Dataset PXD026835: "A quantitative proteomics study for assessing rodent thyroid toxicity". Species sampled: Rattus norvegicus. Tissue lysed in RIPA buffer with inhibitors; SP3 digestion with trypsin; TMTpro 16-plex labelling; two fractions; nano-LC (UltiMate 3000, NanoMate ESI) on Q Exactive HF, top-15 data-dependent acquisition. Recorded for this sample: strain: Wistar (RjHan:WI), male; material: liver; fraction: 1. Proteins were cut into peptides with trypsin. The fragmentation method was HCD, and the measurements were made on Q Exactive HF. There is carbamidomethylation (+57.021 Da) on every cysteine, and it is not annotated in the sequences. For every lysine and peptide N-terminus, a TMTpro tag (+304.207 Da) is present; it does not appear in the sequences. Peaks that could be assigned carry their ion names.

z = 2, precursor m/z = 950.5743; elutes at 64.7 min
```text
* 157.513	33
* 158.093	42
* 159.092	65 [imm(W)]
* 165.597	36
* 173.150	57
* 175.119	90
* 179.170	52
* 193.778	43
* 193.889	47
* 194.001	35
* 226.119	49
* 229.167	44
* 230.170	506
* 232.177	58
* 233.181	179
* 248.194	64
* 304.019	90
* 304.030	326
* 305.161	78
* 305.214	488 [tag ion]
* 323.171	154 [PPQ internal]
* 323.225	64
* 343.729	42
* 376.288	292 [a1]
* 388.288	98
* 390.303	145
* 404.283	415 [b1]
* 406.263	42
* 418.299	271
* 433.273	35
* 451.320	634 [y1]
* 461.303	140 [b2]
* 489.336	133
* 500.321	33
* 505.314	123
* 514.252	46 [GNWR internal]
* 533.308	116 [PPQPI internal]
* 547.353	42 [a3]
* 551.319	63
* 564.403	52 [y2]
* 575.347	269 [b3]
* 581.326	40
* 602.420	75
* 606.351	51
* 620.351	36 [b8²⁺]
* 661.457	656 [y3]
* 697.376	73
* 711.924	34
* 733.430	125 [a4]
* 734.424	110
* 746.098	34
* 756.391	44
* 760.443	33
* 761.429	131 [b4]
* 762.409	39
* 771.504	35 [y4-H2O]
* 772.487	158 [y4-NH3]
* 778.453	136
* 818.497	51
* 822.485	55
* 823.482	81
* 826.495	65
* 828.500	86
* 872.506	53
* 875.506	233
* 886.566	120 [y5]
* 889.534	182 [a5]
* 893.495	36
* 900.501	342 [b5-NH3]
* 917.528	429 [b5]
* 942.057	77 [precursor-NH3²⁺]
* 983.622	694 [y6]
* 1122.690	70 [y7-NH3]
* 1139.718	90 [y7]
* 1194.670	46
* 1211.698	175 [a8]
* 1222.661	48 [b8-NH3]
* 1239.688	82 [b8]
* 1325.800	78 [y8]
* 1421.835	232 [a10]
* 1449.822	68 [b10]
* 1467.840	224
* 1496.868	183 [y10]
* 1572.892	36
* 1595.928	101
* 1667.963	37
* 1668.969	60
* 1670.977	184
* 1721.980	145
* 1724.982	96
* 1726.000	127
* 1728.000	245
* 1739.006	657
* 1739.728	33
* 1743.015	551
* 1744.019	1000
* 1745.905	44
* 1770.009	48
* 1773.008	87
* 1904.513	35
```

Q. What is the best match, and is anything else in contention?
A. VGNWRPPQPIK (99%)

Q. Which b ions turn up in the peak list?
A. b1, b2, b3, b4, b5, b8 and b10.